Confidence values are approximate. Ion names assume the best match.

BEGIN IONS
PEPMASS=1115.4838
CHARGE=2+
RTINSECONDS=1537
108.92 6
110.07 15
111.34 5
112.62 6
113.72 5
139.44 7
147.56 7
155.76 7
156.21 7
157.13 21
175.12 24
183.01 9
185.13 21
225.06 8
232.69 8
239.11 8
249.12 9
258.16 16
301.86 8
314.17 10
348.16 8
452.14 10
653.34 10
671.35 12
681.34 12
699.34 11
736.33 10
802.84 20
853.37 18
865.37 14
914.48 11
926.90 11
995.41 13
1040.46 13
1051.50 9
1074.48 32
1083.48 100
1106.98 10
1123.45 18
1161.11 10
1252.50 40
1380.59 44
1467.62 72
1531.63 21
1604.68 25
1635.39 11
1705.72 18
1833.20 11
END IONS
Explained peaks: 175.12 -> y1+ +R | 1531.63 -> y12+ | 185.13 -> b2+ +AI | 314.17 -> b3+ +E | 699.34 -> b6+ +FTH | 914.48 -> b8+ +SK | 258.16 -> y2-CH4SO+ | 865.37 -> y7-CH4SO+ | 1123.45 -> y9-CH4SO+ | 1252.50 -> y10-CH4SO+ | 1380.59 -> y11-CH4SO+ | 1467.62 -> y12-CH4SO+ | 1604.68 -> y13-CH4SO+ | 1705.72 -> y14-CH4SO+ | 681.34 -> b6-H2O+ | 157.13 -> a2+ | 671.35 -> a6+ | 1083.48 -> p-CH4SO++ | 110.07 -> imm. H
Call: AIEFTHSKEEEEGYEEM[Oxidation]R
P(correct): 90%
Mods: oxidation on M17
Chemical formula: C94H140N24O37S
Mass error: -0.1 ppm
Matched intensity: 63%
Backbone bonds with an ion: 5 of 17
Neutral mass: 2228.953 Da
Order not shown by the fragments: A1-I2, F4-H6, S7-K8, E9-M17

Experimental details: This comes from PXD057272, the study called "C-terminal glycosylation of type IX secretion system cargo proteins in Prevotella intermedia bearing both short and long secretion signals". The sample under study is from Prevotella intermedia ATCC 25611 = DSM 20706. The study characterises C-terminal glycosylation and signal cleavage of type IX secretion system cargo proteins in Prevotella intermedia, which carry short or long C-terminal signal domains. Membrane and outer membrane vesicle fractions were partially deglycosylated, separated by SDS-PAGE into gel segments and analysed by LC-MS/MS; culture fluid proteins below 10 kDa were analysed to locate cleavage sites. Sample conditions: strain: ATCC 25611; medium: brain-heart infusion and tryptic soy broth with hemin, vitamin K and cysteine; time: 24 h growth. Cleavage enzyme: trypsin. The instrument in this experiment was Orbitrap Fusion Lumos.